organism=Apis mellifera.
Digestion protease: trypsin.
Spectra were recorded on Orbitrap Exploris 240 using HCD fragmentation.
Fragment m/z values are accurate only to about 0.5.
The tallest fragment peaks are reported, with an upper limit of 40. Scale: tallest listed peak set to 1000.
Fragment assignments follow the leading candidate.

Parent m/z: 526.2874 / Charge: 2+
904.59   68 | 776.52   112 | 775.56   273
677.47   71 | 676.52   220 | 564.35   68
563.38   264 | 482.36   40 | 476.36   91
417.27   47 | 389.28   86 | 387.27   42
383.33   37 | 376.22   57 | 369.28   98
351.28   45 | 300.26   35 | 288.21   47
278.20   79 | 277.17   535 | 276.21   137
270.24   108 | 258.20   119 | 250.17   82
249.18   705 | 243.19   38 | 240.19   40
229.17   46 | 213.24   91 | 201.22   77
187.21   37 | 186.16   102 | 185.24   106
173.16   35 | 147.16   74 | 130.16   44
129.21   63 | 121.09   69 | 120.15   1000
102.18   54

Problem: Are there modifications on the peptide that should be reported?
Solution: The answer is no.

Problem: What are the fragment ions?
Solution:
  129.21 y1-H2O
  147.16 y1
  249.18 a2
  258.20 y2-H2O
  276.21 y2
  277.17 b2
  376.22 b3
  389.28 y3
  476.36 y4
  563.38 y5
  564.35 y5 isotope
  676.52 y6
  677.47 y6 isotope
  775.56 y7
  776.52 b7
  904.59 y8

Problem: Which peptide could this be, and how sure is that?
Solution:
1. FEVISSIEK	high, 99%